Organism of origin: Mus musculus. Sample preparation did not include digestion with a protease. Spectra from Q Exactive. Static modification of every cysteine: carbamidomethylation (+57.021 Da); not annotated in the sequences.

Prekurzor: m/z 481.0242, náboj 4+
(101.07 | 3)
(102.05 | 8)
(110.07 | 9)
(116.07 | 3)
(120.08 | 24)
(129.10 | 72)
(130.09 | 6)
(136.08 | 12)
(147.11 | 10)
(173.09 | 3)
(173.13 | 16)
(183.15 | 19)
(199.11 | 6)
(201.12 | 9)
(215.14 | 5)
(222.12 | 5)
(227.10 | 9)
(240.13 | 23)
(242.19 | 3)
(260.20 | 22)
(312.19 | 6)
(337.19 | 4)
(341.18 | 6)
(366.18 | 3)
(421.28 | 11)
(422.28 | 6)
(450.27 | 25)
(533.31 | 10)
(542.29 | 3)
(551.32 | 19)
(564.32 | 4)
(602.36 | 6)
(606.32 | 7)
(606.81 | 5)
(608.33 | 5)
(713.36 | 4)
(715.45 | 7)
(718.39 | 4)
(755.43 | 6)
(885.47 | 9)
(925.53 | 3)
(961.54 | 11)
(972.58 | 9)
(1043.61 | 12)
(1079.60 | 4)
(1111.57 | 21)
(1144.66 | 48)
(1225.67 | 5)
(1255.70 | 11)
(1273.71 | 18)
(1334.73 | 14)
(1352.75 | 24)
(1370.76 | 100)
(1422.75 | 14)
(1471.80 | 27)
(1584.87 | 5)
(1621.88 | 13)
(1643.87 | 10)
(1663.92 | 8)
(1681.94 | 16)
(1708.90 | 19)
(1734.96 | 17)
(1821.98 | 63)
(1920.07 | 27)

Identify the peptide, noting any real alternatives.
[Gln->pyro-Glu]-QKPITPETAEKLARDLK
Probability: 99%

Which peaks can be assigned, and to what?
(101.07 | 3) imm Q
(102.05 | 8) imm E
(110.07 | 9) unassigned
(116.07 | 3) unassigned
(120.08 | 24) unassigned
(129.10 | 72) y(1)-H2O
(130.09 | 6) y(1)-NH3
(136.08 | 12) unassigned
(147.11 | 10) y(1)
(173.09 | 3) internal TA
(173.13 | 16) unassigned
(183.15 | 19) unassigned
(199.11 | 6) internal TP
(201.12 | 9) unassigned
(215.14 | 5) internal IT
(222.12 | 5) b(2)-H2O
(227.10 | 9) internal PE
(240.13 | 23) b(2)
(242.19 | 3) y(2)-H2O
(260.20 | 22) y(2)
(312.19 | 6) internal PIT
(337.19 | 4) b(3)
(341.18 | 6) unassigned
(366.18 | 3) unassigned
(421.28 | 11) unassigned
(422.28 | 6) y(7)++
(450.27 | 25) b(4)
(533.31 | 10) b(5)-H2O
(542.29 | 3) unassigned
(551.32 | 19) b(5)
(564.32 | 4) y(10)-NH3++
(602.36 | 6) y(5)
(606.32 | 7) unassigned
(606.81 | 5) unassigned
(608.33 | 5) unassigned
(713.36 | 4) unassigned
(715.45 | 7) y(6)
(718.39 | 4) unassigned
(755.43 | 6) unassigned
(885.47 | 9) unassigned
(925.53 | 3) unassigned
(961.54 | 11) unassigned
(972.58 | 9) y(8)
(1043.61 | 12) y(9)
(1079.60 | 4) unassigned
(1111.57 | 21) unassigned
(1144.66 | 48) y(10)
(1225.67 | 5) unassigned
(1255.70 | 11) y(11)-H2O
(1273.71 | 18) y(11)
(1334.73 | 14) unassigned
(1352.75 | 24) y(12)-H2O
(1370.76 | 100) y(12)
(1422.75 | 14) unassigned
(1471.80 | 27) y(13)
(1584.87 | 5) y(14)
(1621.88 | 13) unassigned
(1643.87 | 10) b(15)-H2O
(1663.92 | 8) y(15)-H2O
(1681.94 | 16) y(15)
(1708.90 | 19) unassigned
(1734.96 | 17) unassigned
(1821.98 | 63) unassigned
(1920.07 | 27) unassigned

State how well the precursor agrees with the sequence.
The theoretical m/z is 481.0243, which gives an error of -0.2 ppm.

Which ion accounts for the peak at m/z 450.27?
That's b(4) at m/z 450.27, in other words the first 4 residues (QKPI), charge 1+.

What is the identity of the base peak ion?
The ion at m/z 1370.76 is y(12), corresponding to the last 12 residues (PETAEKLARDLK), charge 1+.

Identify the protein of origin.
Cell division control protein 42 homolog (Cdc42, P60766), residues 134 to 150.